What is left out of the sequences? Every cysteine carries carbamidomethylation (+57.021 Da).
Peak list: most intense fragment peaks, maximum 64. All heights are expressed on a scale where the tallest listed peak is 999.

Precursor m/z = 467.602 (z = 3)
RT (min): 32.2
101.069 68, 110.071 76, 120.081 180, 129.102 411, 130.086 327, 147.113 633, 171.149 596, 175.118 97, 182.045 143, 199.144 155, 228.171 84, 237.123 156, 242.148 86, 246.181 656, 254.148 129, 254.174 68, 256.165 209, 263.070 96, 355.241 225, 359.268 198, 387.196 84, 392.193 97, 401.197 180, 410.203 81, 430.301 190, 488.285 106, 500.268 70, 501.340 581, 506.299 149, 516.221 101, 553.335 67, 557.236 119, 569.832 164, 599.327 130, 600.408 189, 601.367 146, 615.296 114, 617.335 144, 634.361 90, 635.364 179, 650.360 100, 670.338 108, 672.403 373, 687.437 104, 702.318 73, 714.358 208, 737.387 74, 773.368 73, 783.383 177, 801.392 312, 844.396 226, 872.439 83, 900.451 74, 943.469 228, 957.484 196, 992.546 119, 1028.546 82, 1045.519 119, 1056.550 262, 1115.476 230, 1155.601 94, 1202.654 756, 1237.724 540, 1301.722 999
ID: VVRPM(ox)DSVAAIVK (99%)
Modified residues: oxidation on M5
Chemical formula: C61H109N17O18S
Calculated monoisotopic mass: 1399.7857 Da
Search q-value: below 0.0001
Marked peaks: y1 +K 147.113, y2 +V 246.181, y3 +I 359.268, y4 +A 430.301, y5 +A 501.340, y6 +V 600.408, y7 +S 687.437, y11 1202.654, y12 +V 1301.722, b2 +VV 199.144, b3 +R 355.241, b5 +PM(ox) 599.327, b6 +D 714.358, b7 +S 801.392, b7^2 401.197, b8 +V 900.451, y1-H2O 129.102, y1-NH3 130.086, y2-H2O 228.171, y10-H2O 1028.546, y12-CH4SO 1237.724, b6-CH4SO 650.360, b7-CH4SO 737.387, b7-H2O 783.383, b7-H2O^2 392.193, a2 171.149, internal-VAA 242.148, internal-AAI 256.165, internal-M(ox)D 263.070, internal-RPM(ox)D 516.221

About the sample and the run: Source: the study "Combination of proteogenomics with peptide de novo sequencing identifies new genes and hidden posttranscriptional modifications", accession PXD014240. The biological source of the sample is Sordaria macrospora. Recorded for this sample: strain: R19027 (wild type); genotype: wild type; genome: PRJNA391581; material: mycelium; time: 7 days; medium: BMM liquid medium; method: trypsin digestion, pH 8. Cleaved with trypsin.